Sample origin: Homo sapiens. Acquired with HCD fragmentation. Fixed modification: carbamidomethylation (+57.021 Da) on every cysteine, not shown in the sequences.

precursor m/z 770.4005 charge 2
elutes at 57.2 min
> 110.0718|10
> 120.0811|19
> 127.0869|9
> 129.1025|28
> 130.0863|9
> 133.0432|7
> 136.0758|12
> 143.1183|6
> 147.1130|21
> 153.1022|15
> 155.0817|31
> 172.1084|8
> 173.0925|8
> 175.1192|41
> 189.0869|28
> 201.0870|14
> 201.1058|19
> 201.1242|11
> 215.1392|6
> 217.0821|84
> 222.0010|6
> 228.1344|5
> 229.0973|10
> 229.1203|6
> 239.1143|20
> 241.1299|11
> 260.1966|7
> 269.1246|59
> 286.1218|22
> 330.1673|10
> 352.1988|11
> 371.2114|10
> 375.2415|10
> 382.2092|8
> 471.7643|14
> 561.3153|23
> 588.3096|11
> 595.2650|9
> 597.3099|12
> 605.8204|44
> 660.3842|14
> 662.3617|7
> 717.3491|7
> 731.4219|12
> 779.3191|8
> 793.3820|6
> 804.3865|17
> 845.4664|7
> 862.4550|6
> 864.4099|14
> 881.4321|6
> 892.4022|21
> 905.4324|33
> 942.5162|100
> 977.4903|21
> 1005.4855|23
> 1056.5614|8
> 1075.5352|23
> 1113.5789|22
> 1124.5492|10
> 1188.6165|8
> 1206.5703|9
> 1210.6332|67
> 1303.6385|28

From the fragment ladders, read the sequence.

The uncharged mass of the precursor at m/z 770.4005 (2+) is 1538.786 Da.

y series from the C-terminal end, starting value H2O + H+ (19.018):
y1 175.1192: +156.1014 = R
y 561.3153: +386.1961 = a stretch of undetermined residues
y 660.3842: +99.0689 = V
y 731.4219: +71.0377 = A
y 845.4664: +114.0445 = N
y 942.5162: +97.0498 = P
y 1056.5614: +114.0452 = N
y 1113.5789: +57.0175 = G
y 1210.6332: +97.0543 = P
Remaining mass between the last y ion and MH+: 329.16 = a stretch of undetermined residues

The b series is read from the N-terminus and starts from a proton (1.007):
b2 217.0821: +216.0748 = a gap that fits D + T, or E + S (order open)
b3 330.1673: +113.0852 = L/I

Together the steps give <216.0748>LPGNPNAV<386.1961>R, with each open stretch written as its mass. L is written for L/I.

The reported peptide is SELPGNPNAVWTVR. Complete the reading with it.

SE accounts for the 216.0748 gap (calc. 216.075).
WTV accounts for the 386.1961 gap (calc. 386.195).
Its calculated mass is 1538.784 Da, and the precursor gives 1538.786.

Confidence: 0.99
Identified fragments: 127.0869 (internal-PG-CO), 155.0817 (internal-PG), 175.1192 (y(1)), 189.0869 (a(2)), 201.1242 (internal-TV), 217.0821 (b(2)), 269.1246 (internal-PGN), 330.1673 (b(3)), 382.2092 (internal-LPGN), 471.7643 (y(8)++), 561.3153 (y(4)), 597.3099 (y(11)-NH3++), 605.8204 (y(11)++), 660.3842 (y(5)), 662.3617 (y(12)++), 731.4219 (y(6)), 845.4664 (y(7)), 942.5162 (y(8)), 1056.5614 (y(9)), 1113.5789 (y(10)), 1210.6332 (y(11))